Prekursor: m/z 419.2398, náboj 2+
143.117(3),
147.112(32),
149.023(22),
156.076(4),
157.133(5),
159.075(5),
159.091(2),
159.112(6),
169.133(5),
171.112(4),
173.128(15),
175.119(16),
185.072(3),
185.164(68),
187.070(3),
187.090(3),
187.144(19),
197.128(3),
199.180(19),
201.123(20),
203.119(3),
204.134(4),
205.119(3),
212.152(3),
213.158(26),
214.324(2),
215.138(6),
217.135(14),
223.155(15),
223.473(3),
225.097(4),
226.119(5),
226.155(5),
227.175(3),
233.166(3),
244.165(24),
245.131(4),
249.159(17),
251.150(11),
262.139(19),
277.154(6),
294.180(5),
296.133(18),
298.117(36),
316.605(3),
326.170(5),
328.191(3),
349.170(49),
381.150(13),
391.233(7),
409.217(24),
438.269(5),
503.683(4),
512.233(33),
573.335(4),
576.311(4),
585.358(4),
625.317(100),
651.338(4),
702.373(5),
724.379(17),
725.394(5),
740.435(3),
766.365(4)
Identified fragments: 147.112: y1, 185.164: a2, 213.158: b2, 249.159: LY-CO internal, 262.139: y2, 277.154: LY internal, 349.170: y3, 512.233: y4, 625.317: y5, 724.379: y6
Proposed peptide: LVLYSDK - very strong
Modified residues: none
Molecular formula: C39H64N8O12
Matched intensity: 47%
Bond coverage: 6 of 6
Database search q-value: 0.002
Peptide ends: one end was not made by the enzyme
Order not fixed by the main ion series: none

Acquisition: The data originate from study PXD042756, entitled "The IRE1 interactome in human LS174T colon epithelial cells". Species: Homo sapiens. Sample conditions: strain: LS174T; material: colon epithelial cell line. The protease used was trypsin. MS instrument: Q Exactive. The software merged each recognised isotope cluster into one peak at charge 1.